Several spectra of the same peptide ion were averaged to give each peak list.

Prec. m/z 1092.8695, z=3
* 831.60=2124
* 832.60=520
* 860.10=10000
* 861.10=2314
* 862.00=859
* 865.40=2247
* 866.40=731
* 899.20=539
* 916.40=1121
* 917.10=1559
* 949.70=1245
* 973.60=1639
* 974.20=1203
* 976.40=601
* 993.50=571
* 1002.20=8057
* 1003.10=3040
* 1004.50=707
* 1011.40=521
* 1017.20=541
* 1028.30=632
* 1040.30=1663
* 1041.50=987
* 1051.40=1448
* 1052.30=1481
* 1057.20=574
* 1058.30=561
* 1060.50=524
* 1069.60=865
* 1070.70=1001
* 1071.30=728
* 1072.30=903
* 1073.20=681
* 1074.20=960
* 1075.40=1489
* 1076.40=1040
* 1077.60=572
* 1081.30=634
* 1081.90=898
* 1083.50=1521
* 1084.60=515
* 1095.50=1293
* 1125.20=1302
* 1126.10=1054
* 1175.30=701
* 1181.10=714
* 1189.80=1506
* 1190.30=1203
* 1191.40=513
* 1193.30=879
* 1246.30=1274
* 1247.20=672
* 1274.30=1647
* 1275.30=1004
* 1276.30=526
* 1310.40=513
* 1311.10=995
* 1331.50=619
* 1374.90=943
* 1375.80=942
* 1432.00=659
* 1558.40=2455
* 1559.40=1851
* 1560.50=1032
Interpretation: VEGELEELEM[+15.9949]VGNLGPEEDLADILHGPSLR, probability 90%
Chemical formula: C140H226N36O52S | Monoisotopic mass: 3275.5868 Da | Cleavages seen: 13 of 29 | From protein: Chloride channel protein 1 (Clcn1, P35524) | Location: 953-982 | Species: Rattus norvegicus | Order not fixed by the main ion series: V1-E4, L5-E6, P16-D22, I23-H25, G26-R30
Fragment annotation:
* 831.60=2124 "y15++"
* 832.60=520 "none"
* 860.10=10000 "y16++"
* 861.10=2314 "none"
* 862.00=859 "none"
* 865.40=2247 "none"
* 866.40=731 "none"
* 899.20=539 "none"
* 916.40=1121 "y17++"
* 917.10=1559 "none"
* 949.70=1245 "none"
* 973.60=1639 "y18++"
* 974.20=1203 "none"
* 976.40=601 "none"
* 993.50=571 "none"
* 1002.20=8057 "y19++"
* 1003.10=3040 "none"
* 1004.50=707 "none"
* 1011.40=521 "none"
* 1017.20=541 "none"
* 1028.30=632 "b9"
* 1040.30=1663 "none"
* 1041.50=987 "none"
* 1051.40=1448 "y20++"
* 1052.30=1481 "none"
* 1057.20=574 "none"
* 1058.30=561 "none"
* 1060.50=524 "y10-H2O"
* 1069.60=865 "none"
* 1070.70=1001 "none"
* 1071.30=728 "none"
* 1072.30=903 "none"
* 1073.20=681 "none"
* 1074.20=960 "none"
* 1075.40=1489 "none"
* 1076.40=1040 "none"
* 1077.60=572 "none"
* 1081.30=634 "none"
* 1081.90=898 "none"
* 1083.50=1521 "none"
* 1084.60=515 "none"
* 1095.50=1293 "none"
* 1125.20=1302 "y21++"
* 1126.10=1054 "none"
* 1175.30=701 "none"
* 1181.10=714 "none"
* 1189.80=1506 "y22++"
* 1190.30=1203 "none"
* 1191.40=513 "none"
* 1193.30=879 "b22++"
* 1246.30=1274 "y23++"
* 1247.20=672 "none"
* 1274.30=1647 "none"
* 1275.30=1004 "none"
* 1276.30=526 "none"
* 1310.40=513 "none"
* 1311.10=995 "y24++"
* 1331.50=619 "b12"
* 1374.90=943 "b25++"
* 1375.80=942 "none"
* 1432.00=659 "y26++"
* 1558.40=2455 "none"
* 1559.40=1851 "none"
* 1560.50=1032 "none"

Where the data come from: Source organism: Rattus norvegicus. Dissociation method: CID. Fragments were measured at unit resolution, so match them within 0.5 m/z.